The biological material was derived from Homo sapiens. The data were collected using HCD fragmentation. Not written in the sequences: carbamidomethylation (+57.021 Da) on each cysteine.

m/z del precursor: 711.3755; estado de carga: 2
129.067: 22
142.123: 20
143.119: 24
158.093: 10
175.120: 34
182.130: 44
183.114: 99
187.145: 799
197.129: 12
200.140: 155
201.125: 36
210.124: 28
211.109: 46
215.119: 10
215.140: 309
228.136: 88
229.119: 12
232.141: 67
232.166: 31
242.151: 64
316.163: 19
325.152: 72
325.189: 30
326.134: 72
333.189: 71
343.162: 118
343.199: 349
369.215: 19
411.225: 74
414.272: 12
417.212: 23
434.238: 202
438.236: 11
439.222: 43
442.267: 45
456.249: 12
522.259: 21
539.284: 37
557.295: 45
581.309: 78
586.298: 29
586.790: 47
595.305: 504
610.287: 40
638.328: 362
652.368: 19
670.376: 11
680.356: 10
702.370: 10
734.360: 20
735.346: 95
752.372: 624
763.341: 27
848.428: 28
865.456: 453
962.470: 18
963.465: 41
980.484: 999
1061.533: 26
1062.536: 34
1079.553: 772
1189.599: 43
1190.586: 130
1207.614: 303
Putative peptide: TLQVDINGFTTGR - confident
PTMs: none | Elemental formula: C61H100N18O21 | Calculated monoisotopic mass: 1420.7310 Da | Order not fixed by the main ion series: T1-L2
Fragment matches: 158.093: y1-NH3 | 175.120: y1 | 187.145: a2 | 197.129: b2-H2O | 200.140: internal QV-CO | 201.125: internal DI-CO | 215.140: b2 | 228.136: internal QV | 229.119: internal DI | 232.141: y2 | 242.151: internal LQ | 316.163: y3-NH3 | 325.189: b3-H2O | 333.189: y3 | 343.162: internal QVD | 343.199: b3 | 414.272: a4 | 417.212: y4-NH3 | 434.238: y4 | 442.267: b4 | 456.249: internal LQVD | 539.284: b5-H2O | 557.295: b5 | 581.309: y5 | 595.305: y11-H2O^2+ | 638.328: y6 | 652.368: b6-H2O | 670.376: b6 | 702.370: precursor-H2O^2+ | 734.360: y7-H2O | 735.346: y7-NH3 | 752.372: y7 | 848.428: y8-NH3 | 865.456: y8 | 962.470: y9-H2O | 963.465: y9-NH3 | 980.484: y9 | 1061.533: y10-H2O | 1062.536: y10-NH3 | 1079.553: y10 | 1189.599: y11-H2O | 1207.614: y11